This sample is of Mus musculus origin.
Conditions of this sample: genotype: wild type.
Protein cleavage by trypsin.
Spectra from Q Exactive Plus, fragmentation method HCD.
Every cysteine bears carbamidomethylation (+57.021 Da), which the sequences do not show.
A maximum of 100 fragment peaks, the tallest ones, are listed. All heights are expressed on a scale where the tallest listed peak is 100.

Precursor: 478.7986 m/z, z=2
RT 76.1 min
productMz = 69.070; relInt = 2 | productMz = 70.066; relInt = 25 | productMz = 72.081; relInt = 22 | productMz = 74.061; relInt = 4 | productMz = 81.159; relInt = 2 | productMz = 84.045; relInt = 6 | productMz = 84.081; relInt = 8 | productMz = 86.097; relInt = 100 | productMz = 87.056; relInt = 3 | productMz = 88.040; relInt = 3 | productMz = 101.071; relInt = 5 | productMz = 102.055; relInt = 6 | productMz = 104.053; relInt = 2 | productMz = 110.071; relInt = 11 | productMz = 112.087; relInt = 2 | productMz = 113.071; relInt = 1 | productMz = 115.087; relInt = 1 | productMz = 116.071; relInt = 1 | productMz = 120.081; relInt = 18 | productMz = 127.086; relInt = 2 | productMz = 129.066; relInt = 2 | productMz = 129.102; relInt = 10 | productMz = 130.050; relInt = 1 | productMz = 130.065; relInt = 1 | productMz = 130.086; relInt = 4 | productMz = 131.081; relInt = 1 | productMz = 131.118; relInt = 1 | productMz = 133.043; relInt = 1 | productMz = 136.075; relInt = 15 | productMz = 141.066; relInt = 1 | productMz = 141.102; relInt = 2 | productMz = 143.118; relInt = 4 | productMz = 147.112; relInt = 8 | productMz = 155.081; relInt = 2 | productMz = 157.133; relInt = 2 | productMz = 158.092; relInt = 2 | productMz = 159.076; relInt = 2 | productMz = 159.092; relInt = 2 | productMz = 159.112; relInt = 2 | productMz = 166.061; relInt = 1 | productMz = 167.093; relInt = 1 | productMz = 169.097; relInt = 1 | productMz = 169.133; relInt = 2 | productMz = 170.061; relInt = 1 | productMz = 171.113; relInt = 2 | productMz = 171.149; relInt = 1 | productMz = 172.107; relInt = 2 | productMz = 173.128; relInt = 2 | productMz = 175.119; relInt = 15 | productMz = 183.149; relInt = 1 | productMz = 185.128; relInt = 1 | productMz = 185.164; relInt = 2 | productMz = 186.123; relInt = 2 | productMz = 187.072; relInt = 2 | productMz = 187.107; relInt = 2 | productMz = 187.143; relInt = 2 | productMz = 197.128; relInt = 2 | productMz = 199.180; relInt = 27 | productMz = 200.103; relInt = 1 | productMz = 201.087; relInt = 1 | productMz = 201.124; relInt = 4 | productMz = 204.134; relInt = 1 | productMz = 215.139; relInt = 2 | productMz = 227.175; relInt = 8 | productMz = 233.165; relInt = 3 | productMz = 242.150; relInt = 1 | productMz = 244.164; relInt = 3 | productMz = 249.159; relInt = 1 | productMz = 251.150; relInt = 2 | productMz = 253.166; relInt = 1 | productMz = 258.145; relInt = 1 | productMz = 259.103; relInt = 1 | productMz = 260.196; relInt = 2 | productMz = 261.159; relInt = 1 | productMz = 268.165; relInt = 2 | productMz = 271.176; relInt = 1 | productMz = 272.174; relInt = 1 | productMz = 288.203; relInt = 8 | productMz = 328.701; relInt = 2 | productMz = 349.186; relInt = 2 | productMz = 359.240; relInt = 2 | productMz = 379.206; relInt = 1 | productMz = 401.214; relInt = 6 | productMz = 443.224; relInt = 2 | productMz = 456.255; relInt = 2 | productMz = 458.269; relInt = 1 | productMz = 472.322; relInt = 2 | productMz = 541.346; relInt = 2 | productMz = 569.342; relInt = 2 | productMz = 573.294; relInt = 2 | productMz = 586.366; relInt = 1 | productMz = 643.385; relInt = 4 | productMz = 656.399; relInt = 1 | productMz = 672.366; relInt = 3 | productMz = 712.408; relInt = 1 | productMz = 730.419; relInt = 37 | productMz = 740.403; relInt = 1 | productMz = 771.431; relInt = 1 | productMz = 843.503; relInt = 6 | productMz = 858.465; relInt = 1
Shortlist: {"ILSGNLALR": "near certain"}
Chemical formula: C42H77N13O12; Theoretical neutral mass: 955.5815 Da; Intensity explained: 48%; Protein: Transmembrane protein 177 (Tmem177, Q8BPE4); Organism: Mus musculus; Neutral mass: 955.583 Da
Identified fragments: [(86.097, "immonium L/I"), (730.419, "y7"), (199.180, "a2"), (175.119, "y1"), (288.203, "y2"), (227.175, "b2"), (843.503, "y8"), (643.385, "y6"), (201.124, "internal LS"), (87.056, "immonium N"), (173.128, "internal LS-CO"), (158.092, "y1-NH3"), (569.342, "y5-NH3"), (112.087, "immonium R-NH3"), (359.240, "y3"), (157.133, "internal LA-CO"), (472.322, "y4"), (259.103, "internal SGN"), (586.366, "y5"), (271.176, "y2-NH3"), (185.128, "internal LA"), (712.408, "y7-H2O"), (258.145, "internal LSG")]